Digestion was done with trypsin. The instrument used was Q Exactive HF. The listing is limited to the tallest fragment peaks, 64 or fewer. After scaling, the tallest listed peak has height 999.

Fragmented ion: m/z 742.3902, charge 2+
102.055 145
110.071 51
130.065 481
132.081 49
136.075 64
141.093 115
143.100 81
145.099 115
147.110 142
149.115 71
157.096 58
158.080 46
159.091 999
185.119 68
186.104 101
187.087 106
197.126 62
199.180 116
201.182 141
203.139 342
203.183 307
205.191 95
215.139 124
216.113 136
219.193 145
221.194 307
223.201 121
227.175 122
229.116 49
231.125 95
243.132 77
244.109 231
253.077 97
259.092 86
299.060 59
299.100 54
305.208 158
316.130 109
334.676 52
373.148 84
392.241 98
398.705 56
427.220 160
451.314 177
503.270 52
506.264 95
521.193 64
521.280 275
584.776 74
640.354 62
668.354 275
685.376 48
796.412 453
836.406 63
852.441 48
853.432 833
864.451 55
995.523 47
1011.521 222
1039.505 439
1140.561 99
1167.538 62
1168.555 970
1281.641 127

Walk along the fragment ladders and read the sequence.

Precursor: m/z 742.3902; charge: 2+; neutral mass: 1482.766 Da.

b ladder (N-terminus first), start = proton (1.007):
b1 392.241: +391.234 = S with the terminal +304.21
b2 521.280: +129.039 = E
b3 668.354: +147.074 = F
b4 796.412: +128.058 = Q
b5 853.432: +57.020 = G
b6 1039.505: +186.073 = W
b7 1168.555: +129.050 = E
b8 1281.641: +113.086 = L/I
From the last b ion to the whole peptide (MH+ - H2O): 184.12 = a mass that would fit A + L/I

Putting the steps together: (itraq8)-SEFQGWEL<184.12>. This is not a full sequence. Read L as L or I.

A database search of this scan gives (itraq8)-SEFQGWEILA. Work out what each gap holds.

The gap of 184.12 is LA, calculated 184.121.
Total: 1482.766 Da calculated, 1482.766 Da from the precursor.

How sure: 99%
Fragment ions: 102.06 [imm(E)]; 159.09 [imm(W)]; 199.18 [int. IL-CO]; 203.14 [y2]; 215.14 [int. EI-CO]; 216.11 [int. GW-CO]; 227.18 [int. IL]; 243.13 [int. EI]; 244.11 [int. GW]; 316.13 [int. WE]; 373.15 [int. GWE]; 392.24 [b1]; 503.27 [b2-H2O]; 521.28 [b2]; 640.35 [a3]; 668.35 [b3]; 796.41 [b4]; 836.41 [b5-NH3]; 853.43 [b5]; 1011.52 [a6]; 1039.51 [b6]; 1140.56 [a7]; 1168.56 [b7]; 1281.64 [b8]